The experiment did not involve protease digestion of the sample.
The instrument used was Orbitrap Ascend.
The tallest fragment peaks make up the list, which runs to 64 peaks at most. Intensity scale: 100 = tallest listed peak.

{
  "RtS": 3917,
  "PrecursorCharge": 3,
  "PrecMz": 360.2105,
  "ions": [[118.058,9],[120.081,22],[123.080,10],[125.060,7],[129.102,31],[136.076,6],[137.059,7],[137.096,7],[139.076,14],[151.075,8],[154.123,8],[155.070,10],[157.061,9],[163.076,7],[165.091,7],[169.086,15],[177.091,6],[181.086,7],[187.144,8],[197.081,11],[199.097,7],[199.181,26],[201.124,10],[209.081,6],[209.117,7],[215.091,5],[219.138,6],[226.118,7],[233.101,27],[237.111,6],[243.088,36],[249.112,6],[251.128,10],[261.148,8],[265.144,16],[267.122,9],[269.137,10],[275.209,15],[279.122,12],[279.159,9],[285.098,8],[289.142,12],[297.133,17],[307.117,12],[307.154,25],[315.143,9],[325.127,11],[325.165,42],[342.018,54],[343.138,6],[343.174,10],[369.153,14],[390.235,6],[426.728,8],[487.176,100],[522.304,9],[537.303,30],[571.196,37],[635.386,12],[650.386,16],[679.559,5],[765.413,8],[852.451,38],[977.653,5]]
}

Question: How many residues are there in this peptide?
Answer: 9 residues in total.

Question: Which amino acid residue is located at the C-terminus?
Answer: K = lysine.

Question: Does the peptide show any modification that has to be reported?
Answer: Negative.

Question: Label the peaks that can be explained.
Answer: imm(F) (120.081); y1-H2O+ (129.102); a2+ (199.181); y2+ (275.209); y3+ (390.235); y7++ (426.728); y4+ (537.303); y5+ (650.386); y6+ (765.413); y7+ (852.451)

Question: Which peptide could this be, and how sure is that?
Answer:
1) IISDIFDKK | 0.99

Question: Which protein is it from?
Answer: Interferon-induced, double-stranded RNA-activated protein kinase (EIF2AK2, P19525), residues 502 to 510.

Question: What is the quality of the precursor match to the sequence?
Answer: Theory gives m/z 360.2096; the error is then +2.5 ppm.

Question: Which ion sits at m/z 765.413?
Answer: Peak at m/z 765.413, assigned y6+: the last 6 residues (DIFDKK), charge 1+.